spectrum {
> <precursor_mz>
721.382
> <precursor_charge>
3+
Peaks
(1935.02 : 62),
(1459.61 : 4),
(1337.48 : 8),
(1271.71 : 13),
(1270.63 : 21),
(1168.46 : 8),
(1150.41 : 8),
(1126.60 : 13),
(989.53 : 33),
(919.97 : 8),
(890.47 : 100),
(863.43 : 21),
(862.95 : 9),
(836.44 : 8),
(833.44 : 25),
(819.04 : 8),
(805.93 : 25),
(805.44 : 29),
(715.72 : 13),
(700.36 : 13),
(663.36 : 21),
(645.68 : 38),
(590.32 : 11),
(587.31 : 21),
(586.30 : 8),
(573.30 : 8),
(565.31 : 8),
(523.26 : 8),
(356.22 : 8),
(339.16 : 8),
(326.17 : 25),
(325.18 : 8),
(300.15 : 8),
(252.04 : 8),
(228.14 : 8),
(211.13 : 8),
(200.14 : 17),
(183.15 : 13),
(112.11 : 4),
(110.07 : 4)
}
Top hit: NLPLDPNKGSHVGGLGVSSASR
Assignment confidence: fairly high
Molecular formula: C91H152N30O31; Matched intensity: 60%; Bond coverage: 9 of 21; Precursor neutral mass: 2161.124 Da; Order not fixed by the main ion series: N1-L2, P6-K8, G9-S10, G14-R22
Peak identities: y9 = 833.44; y10 = 890.47; y11 = 989.53; y12 = 1126.60; y14 = 1270.63; y17^2 = 805.44; y18^2 = 862.95; y20 = 1935.02; y20^3 = 645.68; b2 = 228.14; b3 = 325.18; b11^2 = 587.31; precursor-NH3^3 = 715.72; internal PLD = 326.17; imm. H = 110.07

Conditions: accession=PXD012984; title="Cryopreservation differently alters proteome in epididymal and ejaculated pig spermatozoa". Source species: Sus scrofa domesticus. Cleaved with trypsin. The mass spectrometer used for acquisition was TripleTOF 5600.